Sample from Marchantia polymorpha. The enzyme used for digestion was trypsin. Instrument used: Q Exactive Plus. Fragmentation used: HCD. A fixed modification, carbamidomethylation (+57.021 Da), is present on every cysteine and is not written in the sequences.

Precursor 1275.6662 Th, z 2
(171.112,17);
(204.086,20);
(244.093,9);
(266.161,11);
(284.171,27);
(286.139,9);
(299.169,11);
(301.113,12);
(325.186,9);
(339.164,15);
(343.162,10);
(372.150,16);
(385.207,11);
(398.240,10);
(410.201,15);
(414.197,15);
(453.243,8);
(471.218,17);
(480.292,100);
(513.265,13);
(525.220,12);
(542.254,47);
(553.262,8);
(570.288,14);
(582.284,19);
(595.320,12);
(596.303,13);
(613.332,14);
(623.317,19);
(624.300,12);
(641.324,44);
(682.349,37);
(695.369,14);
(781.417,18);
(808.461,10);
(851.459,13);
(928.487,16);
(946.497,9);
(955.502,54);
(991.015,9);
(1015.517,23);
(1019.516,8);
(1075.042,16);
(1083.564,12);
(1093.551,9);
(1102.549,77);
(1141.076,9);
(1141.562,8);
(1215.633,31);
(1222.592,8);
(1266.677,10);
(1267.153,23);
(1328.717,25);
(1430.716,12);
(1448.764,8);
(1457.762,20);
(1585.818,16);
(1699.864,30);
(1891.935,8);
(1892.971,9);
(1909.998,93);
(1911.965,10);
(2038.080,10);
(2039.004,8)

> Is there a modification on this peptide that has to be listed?
No reportable modification.

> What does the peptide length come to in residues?
24 amino acid residues.

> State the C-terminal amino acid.
Lysine (K).

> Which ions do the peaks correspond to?
284.171 y2 +HK
480.292 y4 +PV
595.320 y5 +D
682.349 y6 +S
781.417 y7 +V
928.487 y8 +F
1015.517 y9 +S
1102.549 y10 +S
1215.633 y11 +I
1328.717 y12 +L
1457.762 y13 +E
1585.818 y14 +Q
1699.864 y15 +N
1909.998 y17 +PI
955.502 y17^2
991.015 y18^2 +A
1083.564 y20^2 +QG
1141.076 y21^2 +D
171.112 b2 +VA
385.207 b4 +VD
513.265 b5 +Q
570.288 b6 +G
641.324 b7 +A
851.459 b9 +PI
1093.551 b11 +NQ
1222.592 b12 +E
1448.764 b14 +LI
266.161 y2-18
1892.971 y17-17
946.497 y17-18^2
1075.042 y20-17^2
553.262 b6-17
623.317 b7-18
624.300 b7-17
613.332 a7
1267.153 parent-17^2
244.093 int. DQ
286.139 int. AVD
301.113 int. DQG
325.186 int. PIN
343.162 int. VDQ
372.150 int. NQE
414.197 int. AVDQ
453.243 int. PINQ
582.284 int. PINQE
695.369 int. PINQEL

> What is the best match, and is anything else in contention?
VAVDQGAPINQELISSFVSDPVHK
Chance of being right: 0.99
Alternatives: n/a